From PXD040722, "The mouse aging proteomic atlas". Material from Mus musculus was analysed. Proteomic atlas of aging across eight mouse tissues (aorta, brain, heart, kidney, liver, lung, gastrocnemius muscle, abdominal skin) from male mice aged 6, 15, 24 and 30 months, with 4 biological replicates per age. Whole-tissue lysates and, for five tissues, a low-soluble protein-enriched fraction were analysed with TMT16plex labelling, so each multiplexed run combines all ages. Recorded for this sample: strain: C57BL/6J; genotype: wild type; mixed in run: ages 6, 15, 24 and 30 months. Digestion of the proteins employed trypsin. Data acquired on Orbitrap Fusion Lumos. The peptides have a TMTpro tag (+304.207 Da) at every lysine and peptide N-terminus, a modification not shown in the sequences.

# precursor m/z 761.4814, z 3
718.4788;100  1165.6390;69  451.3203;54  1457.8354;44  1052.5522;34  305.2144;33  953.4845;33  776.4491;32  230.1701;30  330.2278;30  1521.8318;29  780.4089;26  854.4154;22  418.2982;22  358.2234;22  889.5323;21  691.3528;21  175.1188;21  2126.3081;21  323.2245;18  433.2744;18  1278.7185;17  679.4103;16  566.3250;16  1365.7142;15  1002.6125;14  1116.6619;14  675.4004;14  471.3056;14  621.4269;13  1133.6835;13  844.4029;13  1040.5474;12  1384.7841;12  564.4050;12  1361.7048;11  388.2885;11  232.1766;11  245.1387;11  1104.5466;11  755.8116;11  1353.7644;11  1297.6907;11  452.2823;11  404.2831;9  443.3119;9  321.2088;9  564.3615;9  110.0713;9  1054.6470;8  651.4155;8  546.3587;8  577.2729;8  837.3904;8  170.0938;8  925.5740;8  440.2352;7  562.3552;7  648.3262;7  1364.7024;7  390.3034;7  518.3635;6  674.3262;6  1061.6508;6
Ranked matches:
* QLETILNKP(ox)GLK (prob. 30%)
Ion assignments: 305.2144: intact tag | 433.2744: b_1 | 451.3203: y_1 | 518.3635: a_2 | 546.3587: b_2 | 564.4050: y_2 | 621.4269: y_3 | 675.4004: b_3 | 755.8116: precursor-NH3+++ | 776.4491: b_4 | 889.5323: b_5 | 1002.6125: b_6 | 1116.6619: b_7